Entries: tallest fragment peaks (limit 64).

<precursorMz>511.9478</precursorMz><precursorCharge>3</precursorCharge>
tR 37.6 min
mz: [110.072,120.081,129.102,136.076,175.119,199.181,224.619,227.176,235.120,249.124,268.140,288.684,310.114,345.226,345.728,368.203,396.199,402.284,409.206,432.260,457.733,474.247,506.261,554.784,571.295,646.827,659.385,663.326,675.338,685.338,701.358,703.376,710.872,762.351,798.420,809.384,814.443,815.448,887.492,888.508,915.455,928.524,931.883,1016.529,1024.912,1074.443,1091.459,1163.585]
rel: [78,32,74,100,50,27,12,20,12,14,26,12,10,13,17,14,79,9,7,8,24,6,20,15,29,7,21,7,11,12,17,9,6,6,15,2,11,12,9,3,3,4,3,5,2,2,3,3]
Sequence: IKEFEDIDAAKVR
Probability: 0.99
Close rivals: none close
Modified residues: none | Elemental formula: C68H112N18O22 | Error: +1.1 ppm | Explained intensity: 16% | Bond coverage: 8 of 12 | From protein: Transcription initiation factor TFIID subunit 3 (Taf3, Q5HZG4) | Position in protein: 593-605 | Precursor neutral mass: 1532.822 Da
Assigned peaks: 175.119 y1; 402.284 y3; 659.385 y6; 887.492 y8; 1016.529 y9; 1163.585 y10; 646.827 y11(2+); 710.872 y12(2+); 120.081 immonium F

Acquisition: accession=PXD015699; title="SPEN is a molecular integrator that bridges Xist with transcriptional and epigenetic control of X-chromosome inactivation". The material is from Mus musculus. Experimental condition: material: nuclear extract; extract: GFP-trap immunoprecipitate. Protein digestion was performed with trypsin. MS2 spectra: HCD, acquired on Q Exactive HF-X.